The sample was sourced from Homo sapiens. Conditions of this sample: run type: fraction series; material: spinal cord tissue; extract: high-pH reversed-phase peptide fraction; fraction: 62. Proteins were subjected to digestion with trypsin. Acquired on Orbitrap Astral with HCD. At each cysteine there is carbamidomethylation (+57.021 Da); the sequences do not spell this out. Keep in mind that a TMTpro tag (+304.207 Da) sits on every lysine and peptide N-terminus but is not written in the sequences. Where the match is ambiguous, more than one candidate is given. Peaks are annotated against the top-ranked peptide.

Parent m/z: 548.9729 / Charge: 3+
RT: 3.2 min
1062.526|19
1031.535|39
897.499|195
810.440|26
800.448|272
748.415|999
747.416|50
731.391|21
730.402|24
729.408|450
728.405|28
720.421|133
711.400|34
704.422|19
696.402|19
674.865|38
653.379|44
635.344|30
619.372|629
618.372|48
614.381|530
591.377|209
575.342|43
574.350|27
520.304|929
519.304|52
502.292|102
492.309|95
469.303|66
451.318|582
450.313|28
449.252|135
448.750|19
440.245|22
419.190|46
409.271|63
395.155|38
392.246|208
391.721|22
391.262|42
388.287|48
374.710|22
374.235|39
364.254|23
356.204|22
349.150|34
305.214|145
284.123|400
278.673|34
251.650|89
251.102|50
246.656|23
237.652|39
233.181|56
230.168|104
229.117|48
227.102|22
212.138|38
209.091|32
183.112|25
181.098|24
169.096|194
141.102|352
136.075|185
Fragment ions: 136.075 (Y immonium), 141.102 (PA-CO internal), 169.096 (PA internal), 209.091 (EP-H2O internal), 227.102 (EP internal), 229.117 (VE internal), 284.123 (PAD internal), 305.214 (tag ion), 356.204 (y3-H2O++), 364.254 (a1), 391.721 (y4-H2O++), 392.246 (b1), 440.245 (y5-H2O++), 449.252 (y5++), 451.318 (y1), 492.309 (a2), 502.292 (b2-H2O), 520.304 (b2), 591.377 (a3), 614.381 (y2), 619.372 (b3), 711.400 (y3-H2O), 720.421 (a4), 729.408 (y3), 730.402 (b4-H2O), 731.391 (b4-NH3), 748.415 (b4), 800.448 (y4), 897.499 (y5), 1031.535 (b7)
Ranked matches:
1. SQVEPADYK, confident
Chemical formula: C61[13C]14H119N13[15N]4O23
Theoretical neutral mass: 1643.9016 Da
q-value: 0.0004
Protein match: Phosphatidylinositol transfer protein beta isoform (PITPNB, P48739)